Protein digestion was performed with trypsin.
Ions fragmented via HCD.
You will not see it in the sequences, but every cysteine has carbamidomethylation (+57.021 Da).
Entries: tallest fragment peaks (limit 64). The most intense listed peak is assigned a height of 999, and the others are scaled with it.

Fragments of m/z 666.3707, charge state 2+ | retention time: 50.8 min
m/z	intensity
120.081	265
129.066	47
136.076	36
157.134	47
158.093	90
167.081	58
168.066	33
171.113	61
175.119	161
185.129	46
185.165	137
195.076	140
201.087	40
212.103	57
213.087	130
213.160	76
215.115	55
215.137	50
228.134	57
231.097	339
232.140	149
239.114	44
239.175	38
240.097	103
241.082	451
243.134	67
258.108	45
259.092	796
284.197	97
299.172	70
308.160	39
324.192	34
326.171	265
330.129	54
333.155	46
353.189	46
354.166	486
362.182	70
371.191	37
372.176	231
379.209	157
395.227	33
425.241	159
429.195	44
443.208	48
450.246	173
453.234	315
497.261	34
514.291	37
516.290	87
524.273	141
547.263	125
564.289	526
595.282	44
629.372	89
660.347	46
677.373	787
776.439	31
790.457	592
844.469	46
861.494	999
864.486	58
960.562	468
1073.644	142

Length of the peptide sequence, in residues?
12 amino acid residues.

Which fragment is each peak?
{"y1": 175.12, "y2": 232.14, "y3": 379.21, "y4": 450.25, "y5": 564.29, "y6": 677.37, "y7": 790.46, "y8": 861.49, "y9": 960.56, "y10": 1073.64, "b2": 259.09, "b3": 372.18, "y1-NH3": 158.09, "y2-NH3": 215.12, "y3-NH3": 362.18, "y5-NH3": 547.26, "y6-NH3": 660.35, "y8-NH3": 844.47, "b2-H2O": 241.08, "b3-H2O": 354.17, "b4-H2O": 453.23, "b5-H2O": 524.27, "b8-H2O": 864.49, "a2": 231.10, "int. AL-CO": 157.13, "int. VA": 171.11, "int. AL": 185.13, "int. IV-CO": 185.17, "int. IV": 213.16, "int. EI-CO": 215.14, "int. LN": 228.13, "int. EI": 243.13, "int. IVA": 284.20, "int. LNA": 299.17, "int. NAF": 333.16, "imm(F)": 120.08}

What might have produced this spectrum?
Q[Deamidated]EIVALLNAFGR
P(correct): 99%

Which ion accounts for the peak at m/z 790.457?
The peak at m/z 790.457 is the ion y7, which here means the last 7 residues (LLNAFGR), charge 1+.

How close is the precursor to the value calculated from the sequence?
Computed m/z 666.3695, giving +1.8 ppm error.

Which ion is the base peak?
The peak at m/z 861.494 is y8: the last 8 residues (ALLNAFGR), charge 1+.

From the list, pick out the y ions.
y1, y2, y3, y4, y5, y6, y7, y8, y9 and y10.